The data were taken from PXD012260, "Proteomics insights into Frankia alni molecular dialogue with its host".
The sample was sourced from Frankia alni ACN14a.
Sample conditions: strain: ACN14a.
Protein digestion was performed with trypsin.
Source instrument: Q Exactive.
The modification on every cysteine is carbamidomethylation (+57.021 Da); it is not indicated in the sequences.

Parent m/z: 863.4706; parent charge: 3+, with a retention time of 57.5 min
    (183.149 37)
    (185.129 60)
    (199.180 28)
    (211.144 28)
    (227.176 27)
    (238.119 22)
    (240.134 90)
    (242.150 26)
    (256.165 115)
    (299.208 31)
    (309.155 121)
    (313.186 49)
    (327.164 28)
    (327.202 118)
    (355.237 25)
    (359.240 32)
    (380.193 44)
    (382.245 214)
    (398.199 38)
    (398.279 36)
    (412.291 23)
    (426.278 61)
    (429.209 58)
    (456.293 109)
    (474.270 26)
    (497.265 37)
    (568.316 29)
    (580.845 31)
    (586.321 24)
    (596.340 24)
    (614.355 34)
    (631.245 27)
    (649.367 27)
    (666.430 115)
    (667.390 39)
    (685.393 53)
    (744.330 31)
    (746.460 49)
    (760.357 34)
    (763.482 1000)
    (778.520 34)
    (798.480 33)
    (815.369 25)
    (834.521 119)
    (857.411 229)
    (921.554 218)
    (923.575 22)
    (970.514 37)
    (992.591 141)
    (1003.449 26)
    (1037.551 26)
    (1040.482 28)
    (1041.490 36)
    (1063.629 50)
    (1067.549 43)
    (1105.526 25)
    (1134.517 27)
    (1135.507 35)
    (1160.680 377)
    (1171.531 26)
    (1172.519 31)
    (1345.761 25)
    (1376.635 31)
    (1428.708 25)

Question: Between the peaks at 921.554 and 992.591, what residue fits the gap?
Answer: The gap amounts to 71.037; the matching residue is alanine (A) at residue mass 71.037.

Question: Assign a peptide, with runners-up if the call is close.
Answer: ALAAVSTALGDWSGQPAASAPPLPALR - 0.90

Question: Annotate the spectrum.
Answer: y(3)+ +ALR (359.240) | y(4)+ +P (456.293) | y(6)+ +PL (666.430) | y(7)+ +P (763.482) | y(7)++ (382.245) | y(8)+ +A (834.521) | y(9)+ +S (921.554) | y(10)+ +A (992.591) | y(11)+ +A (1063.629) | y(12)+ +P (1160.680) | y(12)++ (580.845) | y(14)+ +GQ (1345.761) | b(2)+ +AL (185.129) | b(3)+ +A (256.165) | b(4)+ +A (327.202) | b(5)+ +V (426.278) | b(7)+ +ST (614.355) | b(8)+ +A (685.393) | b(9)+ +L (798.480) | b(11)+ +GD (970.514) | b(15)+ (1428.708) | y(7)-NH3+ (746.460) | b(7)-H2O+ (596.340) | a(4)+ (299.208) | a(5)+ (398.279) | PL-CO internal (183.149) | PL internal (211.144) | PAA internal (240.134) | AAV internal (242.150) | PAAS internal (327.164) | LAAV internal (355.237)